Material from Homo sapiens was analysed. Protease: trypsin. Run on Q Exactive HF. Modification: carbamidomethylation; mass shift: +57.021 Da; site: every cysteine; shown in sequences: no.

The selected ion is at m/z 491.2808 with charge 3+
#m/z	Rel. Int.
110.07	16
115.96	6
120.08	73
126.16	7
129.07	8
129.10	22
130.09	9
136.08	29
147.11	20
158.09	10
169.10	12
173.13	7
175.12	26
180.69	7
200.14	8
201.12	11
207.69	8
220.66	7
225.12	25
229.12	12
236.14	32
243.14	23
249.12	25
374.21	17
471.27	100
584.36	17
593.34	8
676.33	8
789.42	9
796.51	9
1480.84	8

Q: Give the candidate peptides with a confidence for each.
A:
1) GAGYVEVLVIPAGAR 99%

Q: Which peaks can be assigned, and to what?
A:
b2: 129.07
immonium Y: 136.08
a3: 158.09
internal-PA: 169.10
y1: 175.12
internal-VE-CO: 201.12
internal-VE: 229.12
y5 2+: 236.14
y4: 374.21
y5: 471.27
y6: 584.36
b7: 676.33
b8: 789.42
y8: 796.51

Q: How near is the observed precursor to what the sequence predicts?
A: m/z (calc) = 491.2804; error = +0.8 ppm.

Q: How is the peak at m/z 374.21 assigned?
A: The signal at m/z 374.21 corresponds to y4, namely the last 4 residues (AGAR), charge 1+.

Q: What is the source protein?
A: A disintegrin and metalloproteinase with thrombospondin motifs 19 (ADAMTS19, Q8TE59), residues 807 to 821.